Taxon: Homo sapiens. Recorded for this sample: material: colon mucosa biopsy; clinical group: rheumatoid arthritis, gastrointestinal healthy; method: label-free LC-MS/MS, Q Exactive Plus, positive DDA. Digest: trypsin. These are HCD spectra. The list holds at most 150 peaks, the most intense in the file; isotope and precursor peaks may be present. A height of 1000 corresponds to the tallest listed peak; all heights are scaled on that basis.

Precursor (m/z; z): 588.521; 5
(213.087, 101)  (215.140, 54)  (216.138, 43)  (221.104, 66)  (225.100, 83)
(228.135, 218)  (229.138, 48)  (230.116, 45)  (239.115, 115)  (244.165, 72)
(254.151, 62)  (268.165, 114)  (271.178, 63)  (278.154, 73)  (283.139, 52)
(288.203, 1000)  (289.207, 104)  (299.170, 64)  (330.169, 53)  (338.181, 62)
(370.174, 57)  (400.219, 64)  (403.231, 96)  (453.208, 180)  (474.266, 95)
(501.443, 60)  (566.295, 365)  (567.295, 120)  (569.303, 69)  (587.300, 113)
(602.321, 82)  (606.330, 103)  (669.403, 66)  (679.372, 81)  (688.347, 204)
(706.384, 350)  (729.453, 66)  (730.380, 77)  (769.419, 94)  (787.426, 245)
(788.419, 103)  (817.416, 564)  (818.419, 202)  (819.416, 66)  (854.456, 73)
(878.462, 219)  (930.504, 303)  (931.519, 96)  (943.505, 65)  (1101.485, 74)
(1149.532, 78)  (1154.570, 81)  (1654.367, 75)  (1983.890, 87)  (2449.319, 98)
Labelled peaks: 225.100 internal SH, 228.135 internal VQ, 229.138 internal VQ M+1, 230.116 internal QT, 271.178 y2-NH3, 288.203 y2, 289.207 y2 M+1, 299.170 internal VQA, 338.181 internal SHL, 400.219 internal ATVQ, 403.231 y3, 474.266 y4, 569.303 b5-H2O, 602.321 y5, 688.347 b6, 730.380 y6, 769.419 b7-H2O, 787.426 b7, 817.416 y7, 818.419 y7 M+1, 819.416 y7 M+2, 930.504 y8, 1154.570 y10
Suggested sequence: LSKEETVLATVQALQTASHLSQQADLR as its M+1 isotope
Probability correct: 0.90
PTMs: none | Elemental formula: C125H213N37O44 | Monoisotopic mass: 2936.5567 Da | From protein: Dolichyl-diphosphooligosaccharide--protein glycosyltransferase subunit 2 (RPN2, P04844) | Position in protein: 152-178 | Protein's organism: Homo sapiens | Precursor neutral mass: 2937.569 Da (M+1 peak) | Residues the ladder does not order: L1-T6, L8-A17, S18-H19, L26-R27